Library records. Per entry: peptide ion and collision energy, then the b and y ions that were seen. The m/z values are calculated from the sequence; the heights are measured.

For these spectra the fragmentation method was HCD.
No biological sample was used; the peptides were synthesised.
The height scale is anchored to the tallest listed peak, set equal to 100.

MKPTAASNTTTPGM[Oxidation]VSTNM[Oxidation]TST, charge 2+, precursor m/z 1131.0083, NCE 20
260.143	24	b2+
455.181	8	y4+
569.224	14	y5+
600.317	7	b6+
670.271	7	y6+
687.349	7	b7+
757.303	25	y7+
801.392	8	b8+
856.372	11	y8+
902.440	9	b9+
1003.488	24	b10+
1104.535	100	b11+
1157.481	98	y11+
1258.529	16	y12+
1405.645	9	b14+
1504.713	13	b15+
1692.793	5	b17+

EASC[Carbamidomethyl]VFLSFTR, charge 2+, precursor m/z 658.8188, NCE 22
175.119	4	y1+
201.087	10	b2+
276.167	10	y2+
288.119	4	b3+
385.713	1	y6++
423.235	19	y3+
435.248	1	y7++
448.150	6	b4+
510.267	63	y4+
515.263	9	y8++
547.218	13	b5+
558.779	21	y9++
594.298	2	y10++
623.351	42	y5+
694.286	5	b6+
770.420	100	y6+
807.371	6	b7+
869.488	30	y7+
894.403	2	b8+
1029.519	11	y8+
1041.471	1	b9+
1116.551	17	y9+
1142.519	1	b10+
1187.588	1	y10+

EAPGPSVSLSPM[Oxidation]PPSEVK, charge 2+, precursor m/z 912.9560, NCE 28
147.113	2	y1+
246.181	1	y2+
656.361	13	y6+
735.879	9	y14++
764.390	2	y15++
812.916	100	y16++
838.430	3	b9+
848.435	2	y17++
900.450	12	y8+
987.482	11	y9+
1100.566	4	y10+
1169.551	2	b12+
1187.598	15	y11+
1286.666	2	y12+

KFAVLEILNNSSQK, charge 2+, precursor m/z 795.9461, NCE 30
147.113	14	y1+
275.171	11	y2+
276.171	21	b2+
347.208	22	b3+
362.203	17	y3+
401.247	5	b7++
446.276	42	b4+
449.235	14	y4+
559.360	31	b5+
563.278	19	y5+
658.364	1	y12++
658.864	1	b12++
677.321	50	y6+
688.403	28	b6+
731.899	2	y13++
790.405	68	y7+
801.487	32	b7+
903.489	57	y8+
914.571	20	b8+
1028.614	7	b9+
1032.532	80	y9+
1142.657	5	b10+
1145.616	100	y10+
1229.689	6	b11+
1244.684	33	y11+
1315.722	52	y12+
1316.721	27	b12+
1444.779	5	b13+
1462.790	26	y13+

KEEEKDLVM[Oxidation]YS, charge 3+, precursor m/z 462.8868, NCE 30
106.050	100	y1+
258.145	7	b2+
269.113	59	y2+
380.180	5	b6++
387.187	9	b3+
416.149	6	y3+
436.215	35	y7++
436.722	22	b7++
486.256	98	b8++
516.230	12	b4+
559.774	52	b9++
641.305	9	b10++
644.325	7	b5+
759.352	6	b6+
872.436	6	b7+

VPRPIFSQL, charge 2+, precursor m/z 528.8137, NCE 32
132.102	37	y1+
197.128	19	b2+
260.160	10	y2+
282.187	6	b5++
347.193	5	y3+
353.230	21	b3+
355.721	16	b6++
399.237	13	b7++
463.266	5	b8++
479.279	3	y8++
563.366	85	b5+
704.398	3	y6+
710.435	100	b6+
797.467	68	b7+
860.499	5	y7+
925.525	44	b8+
957.552	19	y8+

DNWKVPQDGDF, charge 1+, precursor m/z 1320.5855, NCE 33
230.077	29	b2+
416.156	42	b3+
544.251	16	b4+
581.220	7	y5+
643.320	93	b5+
678.273	100	y6+
740.373	2	b6+
777.341	12	y7+
868.431	2	b7+
905.436	3	y8+
1091.516	2	y9+